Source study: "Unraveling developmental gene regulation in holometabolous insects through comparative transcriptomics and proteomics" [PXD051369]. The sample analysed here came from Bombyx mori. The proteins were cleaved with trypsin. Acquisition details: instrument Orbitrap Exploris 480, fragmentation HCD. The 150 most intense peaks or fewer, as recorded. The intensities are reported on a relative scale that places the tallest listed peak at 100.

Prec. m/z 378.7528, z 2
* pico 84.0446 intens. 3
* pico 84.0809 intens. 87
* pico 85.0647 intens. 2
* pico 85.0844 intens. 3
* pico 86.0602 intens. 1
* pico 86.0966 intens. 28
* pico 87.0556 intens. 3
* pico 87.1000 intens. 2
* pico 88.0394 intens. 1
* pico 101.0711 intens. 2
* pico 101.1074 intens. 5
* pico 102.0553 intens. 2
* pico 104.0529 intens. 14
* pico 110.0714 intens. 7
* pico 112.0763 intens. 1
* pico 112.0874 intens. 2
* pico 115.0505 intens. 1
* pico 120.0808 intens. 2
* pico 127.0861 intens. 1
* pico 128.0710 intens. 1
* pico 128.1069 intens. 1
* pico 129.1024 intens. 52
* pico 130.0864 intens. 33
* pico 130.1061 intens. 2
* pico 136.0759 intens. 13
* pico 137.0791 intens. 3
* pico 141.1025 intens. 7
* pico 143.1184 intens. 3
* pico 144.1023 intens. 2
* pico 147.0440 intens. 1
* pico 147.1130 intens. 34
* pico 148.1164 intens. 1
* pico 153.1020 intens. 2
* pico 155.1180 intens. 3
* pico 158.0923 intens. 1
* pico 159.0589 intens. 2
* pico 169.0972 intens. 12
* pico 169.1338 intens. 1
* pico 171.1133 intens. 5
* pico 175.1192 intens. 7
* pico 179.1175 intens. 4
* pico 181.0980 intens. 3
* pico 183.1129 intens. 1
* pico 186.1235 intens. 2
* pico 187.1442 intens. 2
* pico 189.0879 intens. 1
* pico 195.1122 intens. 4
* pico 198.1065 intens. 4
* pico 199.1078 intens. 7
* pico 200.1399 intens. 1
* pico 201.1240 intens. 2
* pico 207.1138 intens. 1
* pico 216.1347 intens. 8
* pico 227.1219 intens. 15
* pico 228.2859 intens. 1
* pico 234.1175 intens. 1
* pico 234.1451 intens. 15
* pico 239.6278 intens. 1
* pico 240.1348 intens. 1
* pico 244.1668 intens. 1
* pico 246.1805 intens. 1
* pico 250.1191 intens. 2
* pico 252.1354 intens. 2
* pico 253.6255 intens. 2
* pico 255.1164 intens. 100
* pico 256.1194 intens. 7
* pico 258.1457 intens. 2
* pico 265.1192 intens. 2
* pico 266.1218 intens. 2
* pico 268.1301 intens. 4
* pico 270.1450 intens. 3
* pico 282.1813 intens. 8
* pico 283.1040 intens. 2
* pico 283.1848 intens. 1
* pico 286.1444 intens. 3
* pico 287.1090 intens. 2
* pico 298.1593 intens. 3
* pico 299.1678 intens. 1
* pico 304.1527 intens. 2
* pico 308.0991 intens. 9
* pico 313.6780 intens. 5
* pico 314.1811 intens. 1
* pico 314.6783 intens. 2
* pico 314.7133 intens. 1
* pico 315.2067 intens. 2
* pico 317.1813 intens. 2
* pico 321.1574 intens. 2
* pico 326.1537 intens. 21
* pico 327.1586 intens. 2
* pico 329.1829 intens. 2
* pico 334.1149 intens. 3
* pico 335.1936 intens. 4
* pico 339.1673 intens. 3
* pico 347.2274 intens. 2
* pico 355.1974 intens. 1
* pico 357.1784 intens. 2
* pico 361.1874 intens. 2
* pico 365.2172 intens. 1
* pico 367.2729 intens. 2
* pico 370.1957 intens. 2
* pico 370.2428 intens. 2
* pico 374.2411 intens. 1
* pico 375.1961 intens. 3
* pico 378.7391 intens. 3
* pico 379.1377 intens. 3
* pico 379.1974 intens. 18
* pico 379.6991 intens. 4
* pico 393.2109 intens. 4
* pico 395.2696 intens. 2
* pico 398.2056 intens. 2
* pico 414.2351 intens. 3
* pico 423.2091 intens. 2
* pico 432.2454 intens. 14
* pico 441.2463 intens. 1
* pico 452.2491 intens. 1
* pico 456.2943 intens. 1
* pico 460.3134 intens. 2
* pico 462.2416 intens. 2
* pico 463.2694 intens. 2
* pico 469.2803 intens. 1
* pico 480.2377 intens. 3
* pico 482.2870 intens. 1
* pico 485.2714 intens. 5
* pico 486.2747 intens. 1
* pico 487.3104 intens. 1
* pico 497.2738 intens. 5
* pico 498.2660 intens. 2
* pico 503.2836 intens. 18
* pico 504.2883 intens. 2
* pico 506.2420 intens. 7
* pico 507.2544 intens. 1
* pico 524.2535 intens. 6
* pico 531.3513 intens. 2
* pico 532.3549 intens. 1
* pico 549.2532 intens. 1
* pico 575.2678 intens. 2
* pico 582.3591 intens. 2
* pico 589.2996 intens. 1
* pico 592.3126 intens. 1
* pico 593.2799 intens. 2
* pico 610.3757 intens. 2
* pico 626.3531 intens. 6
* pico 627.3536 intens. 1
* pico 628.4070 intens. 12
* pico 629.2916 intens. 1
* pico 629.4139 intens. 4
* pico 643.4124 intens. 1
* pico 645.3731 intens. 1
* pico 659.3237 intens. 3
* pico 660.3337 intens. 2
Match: KPALLSK (99%)
PTMs: none
Molecular formula: C35H65N9O9
Backbone bonds with an ion: 6 of 6
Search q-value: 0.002
Source protein: FYVE-type domain-containing protein (A0A8R2LUL6)
Protein positions: 21-27
Protein's organism: Bombyx mori
Observed mass: 755.491 Da
Residues the ladder does not order: none
Peak annotations: 84.0809 [imm(K-NH3)] | 85.0844 [imm(K-NH3) isotope] | 86.0966 [imm(L/I)] | 87.1000 [imm(L/I) isotope] | 101.1074 [a1] | 129.1024 [y1-H2O] | 130.0864 [y1-NH3] | 130.1061 [y1-H2O isotope] | 147.1130 [y1] | 148.1164 [y1 isotope] | 216.1347 [y2-H2O] | 234.1451 [y2] | 282.1813 [int PAL] | 283.1848 [int PAL isotope] | 347.2274 [y3] | 370.2428 [precursor-NH3^2+] | 460.3134 [y4] | 531.3513 [y5] | 532.3549 [y5 isotope] | 628.4070 [y6] | 629.4139 [y6 isotope]